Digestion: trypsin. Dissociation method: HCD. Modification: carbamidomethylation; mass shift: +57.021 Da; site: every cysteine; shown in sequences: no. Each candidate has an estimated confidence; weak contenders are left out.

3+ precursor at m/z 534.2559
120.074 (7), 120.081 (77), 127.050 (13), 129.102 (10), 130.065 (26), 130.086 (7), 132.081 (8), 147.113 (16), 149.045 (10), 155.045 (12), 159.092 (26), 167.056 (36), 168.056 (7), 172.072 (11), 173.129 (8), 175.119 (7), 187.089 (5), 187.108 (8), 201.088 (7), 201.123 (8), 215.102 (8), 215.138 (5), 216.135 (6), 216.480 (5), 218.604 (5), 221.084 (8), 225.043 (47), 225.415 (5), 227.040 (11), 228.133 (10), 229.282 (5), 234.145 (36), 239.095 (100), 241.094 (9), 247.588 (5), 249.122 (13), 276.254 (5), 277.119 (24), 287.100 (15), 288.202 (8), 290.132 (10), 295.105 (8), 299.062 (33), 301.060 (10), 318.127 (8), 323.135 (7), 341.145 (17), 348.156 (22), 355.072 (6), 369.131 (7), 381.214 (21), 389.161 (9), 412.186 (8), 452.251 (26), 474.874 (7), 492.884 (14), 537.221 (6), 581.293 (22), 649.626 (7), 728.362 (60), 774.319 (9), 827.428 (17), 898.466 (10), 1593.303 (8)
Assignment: GNDVMWAVFEAFSK (prob. 99%)
PTMs: none
Chemical formula: C74H105N17O21S
Calculated mass: 1599.7392 Da
Error: +4.2 ppm
Explained intensity: 41%
Bonds covered: 10 of 13
Fragment ions: 120.081 (F immonium), 728.362 (y(6)), 234.145 (y(2)), 452.251 (y(4)), 159.092 (W immonium), 348.156 (int(FEA)), 581.293 (y(5)), 381.214 (y(3)), 827.428 (y(7)), 147.113 (y(1)), 287.100 (b(3)), 155.045 (b(2)-NH3), 172.072 (b(2)), 129.102 (y(1)-H2O), 898.466 (y(8)), 774.319 (b(7)), 130.086 (y(1)-NH3), 216.135 (y(2)-H2O)